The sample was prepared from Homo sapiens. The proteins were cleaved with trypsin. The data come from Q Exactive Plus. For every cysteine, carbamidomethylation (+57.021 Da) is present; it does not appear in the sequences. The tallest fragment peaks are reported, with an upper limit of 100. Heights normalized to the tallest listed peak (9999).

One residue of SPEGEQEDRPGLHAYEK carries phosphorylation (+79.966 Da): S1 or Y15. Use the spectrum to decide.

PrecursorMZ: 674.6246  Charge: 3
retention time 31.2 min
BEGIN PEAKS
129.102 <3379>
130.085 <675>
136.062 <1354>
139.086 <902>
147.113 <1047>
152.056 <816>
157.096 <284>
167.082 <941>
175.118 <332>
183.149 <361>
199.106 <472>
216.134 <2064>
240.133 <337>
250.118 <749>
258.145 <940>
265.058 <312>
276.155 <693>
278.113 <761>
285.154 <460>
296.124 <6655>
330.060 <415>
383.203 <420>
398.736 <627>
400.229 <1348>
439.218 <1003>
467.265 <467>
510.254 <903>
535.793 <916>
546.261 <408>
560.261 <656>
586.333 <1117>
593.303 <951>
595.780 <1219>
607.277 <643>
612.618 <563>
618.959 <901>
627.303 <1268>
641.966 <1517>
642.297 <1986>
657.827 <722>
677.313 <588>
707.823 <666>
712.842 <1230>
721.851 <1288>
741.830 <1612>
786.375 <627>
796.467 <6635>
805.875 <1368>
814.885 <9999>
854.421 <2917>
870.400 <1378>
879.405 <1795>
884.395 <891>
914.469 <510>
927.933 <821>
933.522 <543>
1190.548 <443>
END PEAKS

The site is S1, and the peptide is written S(+79.97)PEGEQEDRPGLHAYEK. What is seen for y12 2+ at 721.851, y14 2+ at 814.885 and y15 2+ at 879.405 fits S1 and does not fit Y15.

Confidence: 99%
Assignments: 129.102 is y1-H2O; 130.085 is y1-NH3; 147.113 is y1; 167.082 is b2-H3PO4; 258.145 is y2-H2O; 265.058 is b2; 276.155 is y2; 296.124 is b3-H3PO4; 439.218 is y3; 510.254 is y4; 535.793 is y9 2+; 593.303 is y10 2+; 618.959 is y16 3+; 641.966 is parent-H3PO4 3+; 642.297 is parent-H3PO4 3+ isotope; 657.827 is y11 2+; 707.823 is b13-H3PO4 2+; 712.842 is y12-H2O 2+; 721.851 is y12 2+; 786.375 is y13 2+; 805.875 is y14-H2O 2+; 814.885 is y14 2+; 870.400 is y15-H2O 2+; 879.405 is y15 2+; 914.469 is y8; 927.933 is y16 2+